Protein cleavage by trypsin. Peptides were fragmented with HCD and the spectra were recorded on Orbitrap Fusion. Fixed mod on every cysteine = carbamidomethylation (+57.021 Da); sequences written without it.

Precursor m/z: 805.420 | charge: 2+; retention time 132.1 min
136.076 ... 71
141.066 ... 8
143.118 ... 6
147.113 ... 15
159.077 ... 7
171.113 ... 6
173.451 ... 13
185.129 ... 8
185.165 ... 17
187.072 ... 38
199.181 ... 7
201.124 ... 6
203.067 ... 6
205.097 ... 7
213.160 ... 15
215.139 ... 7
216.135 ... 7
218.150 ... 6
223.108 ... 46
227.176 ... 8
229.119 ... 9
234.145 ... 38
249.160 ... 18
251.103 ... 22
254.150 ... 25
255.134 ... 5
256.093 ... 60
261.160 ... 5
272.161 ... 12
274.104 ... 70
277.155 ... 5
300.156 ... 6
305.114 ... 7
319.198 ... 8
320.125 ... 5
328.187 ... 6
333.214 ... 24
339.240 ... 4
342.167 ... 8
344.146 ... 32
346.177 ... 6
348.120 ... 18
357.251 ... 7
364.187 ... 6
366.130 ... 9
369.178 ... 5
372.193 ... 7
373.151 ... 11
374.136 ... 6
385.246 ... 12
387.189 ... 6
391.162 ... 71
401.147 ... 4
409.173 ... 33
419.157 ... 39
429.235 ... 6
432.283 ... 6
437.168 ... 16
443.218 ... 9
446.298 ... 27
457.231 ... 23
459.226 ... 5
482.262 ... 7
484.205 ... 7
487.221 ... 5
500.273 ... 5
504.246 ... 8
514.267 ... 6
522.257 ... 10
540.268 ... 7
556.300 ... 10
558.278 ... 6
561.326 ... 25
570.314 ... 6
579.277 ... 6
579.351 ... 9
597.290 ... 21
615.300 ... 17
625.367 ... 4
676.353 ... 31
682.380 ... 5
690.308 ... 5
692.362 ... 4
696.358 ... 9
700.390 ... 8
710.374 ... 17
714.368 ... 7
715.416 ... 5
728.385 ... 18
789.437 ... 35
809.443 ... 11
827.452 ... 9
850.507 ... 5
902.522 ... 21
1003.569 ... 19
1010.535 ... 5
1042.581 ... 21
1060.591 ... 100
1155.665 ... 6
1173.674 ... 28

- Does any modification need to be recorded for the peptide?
  Negative.

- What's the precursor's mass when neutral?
  By the relation M = (m/z − 1.00728) × 2, M is 1608.825 Da.

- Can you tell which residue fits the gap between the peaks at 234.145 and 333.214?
  A difference of 99.069 is observed; it matches valine (V), residue mass 99.068.

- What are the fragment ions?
  y1 +K at 147.113; y2 +S at 234.145; y3 +V at 333.214; y4 +L at 446.298; y5 +D at 561.326; y6 +D at 676.353; y7 +I at 789.437; y8 +L at 902.522; y9 +T at 1003.569; y10 +G at 1060.591; y11 +I at 1173.674; b2 +AD at 187.072; b3 +S at 274.104; b4 +Y at 437.168; y2-H2O at 216.135; y10-H2O at 1042.581; y11-H2O at 1155.665; b3-H2O at 256.093; b4-H2O at 419.157; b7-H2O at 690.308; a2 at 159.077; a4 at 409.173; int IG-CO at 143.118; int IG at 171.113; int LV-CO at 185.165; int LI-CO at 199.181; int ID-CO at 201.124; int DS at 203.067; int LV at 213.160; int TL at 215.139; int SY-CO at 223.108; int LI at 227.176; int ID at 229.119; int YI-CO at 249.160; int SY at 251.103; int IGT-H2O at 254.150; int IGT at 272.161; int YI at 277.155; int DLV at 328.187; int IDD at 344.146; int SYI-H2O at 346.177; int DSY-H2O at 348.120; int SYI at 364.187; int DSY at 366.130; int IGTL at 385.246; int DDLV at 443.218; int LIDD at 457.231; imm. Y at 136.076

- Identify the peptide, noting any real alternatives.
  ADSYIGTLIDDLVSK
P(correct): 0.99
Likely co-fragmented peptide: QFLAALAMGAEGIQCGTIFLTAK (3+), giving y2 at 218.150; y3 at 319.198; y4 at 432.283; y5 at 579.351; b7 at 715.416; y8 at 850.507; y9 at 1010.535